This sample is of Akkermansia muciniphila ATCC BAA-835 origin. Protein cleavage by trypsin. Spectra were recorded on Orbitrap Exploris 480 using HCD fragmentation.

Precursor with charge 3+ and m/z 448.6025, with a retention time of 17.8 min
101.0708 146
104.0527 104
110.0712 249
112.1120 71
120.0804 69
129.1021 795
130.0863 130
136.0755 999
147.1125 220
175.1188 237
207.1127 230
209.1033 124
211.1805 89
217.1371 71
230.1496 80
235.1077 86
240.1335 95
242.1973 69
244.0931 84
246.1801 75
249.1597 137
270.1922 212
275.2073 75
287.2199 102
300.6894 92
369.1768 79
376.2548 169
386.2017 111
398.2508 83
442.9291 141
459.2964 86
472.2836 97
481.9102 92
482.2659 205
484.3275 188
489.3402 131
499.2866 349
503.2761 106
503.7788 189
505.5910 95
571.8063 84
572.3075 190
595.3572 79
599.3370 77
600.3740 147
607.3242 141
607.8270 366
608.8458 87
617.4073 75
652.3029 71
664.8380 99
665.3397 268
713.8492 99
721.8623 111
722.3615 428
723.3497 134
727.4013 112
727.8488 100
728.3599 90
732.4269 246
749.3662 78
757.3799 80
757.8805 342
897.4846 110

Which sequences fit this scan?
KEQLIDQLTKK
Match confidence: 0.99

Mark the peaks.
147.1125: y1
275.2073: y2
376.2548: y3
489.3402: y4
617.4073: y5
732.4269: y6
386.2017: b3
499.2866: b4
727.4013: b6
599.3370: b10^2
129.1021: y1-18
130.0863: y1-17
600.3740: y5-17
300.6894: y5-17^2
240.1335: b2-18
369.1768: b3-17
482.2659: b4-17
230.1496: a2
442.9291: precursor-17^3
101.0708: Q immonium